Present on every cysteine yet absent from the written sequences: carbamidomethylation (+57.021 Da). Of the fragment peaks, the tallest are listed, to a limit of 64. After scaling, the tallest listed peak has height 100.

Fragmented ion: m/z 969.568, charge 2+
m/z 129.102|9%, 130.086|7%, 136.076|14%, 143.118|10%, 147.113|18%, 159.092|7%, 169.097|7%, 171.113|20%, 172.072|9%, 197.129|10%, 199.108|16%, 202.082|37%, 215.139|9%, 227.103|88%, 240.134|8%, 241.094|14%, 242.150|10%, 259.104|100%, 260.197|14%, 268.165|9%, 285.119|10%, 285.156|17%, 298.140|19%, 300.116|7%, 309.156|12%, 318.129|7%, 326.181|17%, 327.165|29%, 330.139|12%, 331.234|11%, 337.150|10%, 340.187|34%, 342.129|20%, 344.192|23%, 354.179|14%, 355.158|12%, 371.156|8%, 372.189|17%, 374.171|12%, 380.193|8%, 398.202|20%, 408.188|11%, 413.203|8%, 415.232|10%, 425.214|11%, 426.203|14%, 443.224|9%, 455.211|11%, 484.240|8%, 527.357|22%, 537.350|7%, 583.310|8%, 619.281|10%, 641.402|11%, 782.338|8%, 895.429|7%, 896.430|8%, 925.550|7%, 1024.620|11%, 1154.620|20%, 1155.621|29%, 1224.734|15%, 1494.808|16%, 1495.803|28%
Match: VASETLISIVNAVNPVAIK (prob. 99%)
PTMs: none | Chemical formula: C87H152N22O27 | Monoisotopic mass: 1937.1197 Da | Bonds covered: 9 of 18 | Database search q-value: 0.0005 | Organism: Saccharomyces cerevisiae | Order not fixed by the main ion series: V1-A2, S3-I7, S8-I9, N11-V13, P15-V16
Fragment annotation: 147.113: y1; 260.197: y2; 331.234: y3; 527.357: y5; 641.402: y6; 925.550: y9; 1024.620: y10; 1224.734: y12; 171.113: b2; 129.102: y1-H2O; 130.086: y1-NH3; 240.134: b3-H2O; 583.310: b6-H2O; 143.118: a2

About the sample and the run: The specimen is from Saccharomyces cerevisiae. Sample details: material: affinity-purified protein complexes from cell lysate; medium: YPD rich medium; time: grown to OD600 1.0; extract: anti-FLAG or IgG bead affinity purification, on-bead trypsin digest. Digestion: trypsin. For these measurements the instrument was Q Exactive HF and fragmentation was done by HCD.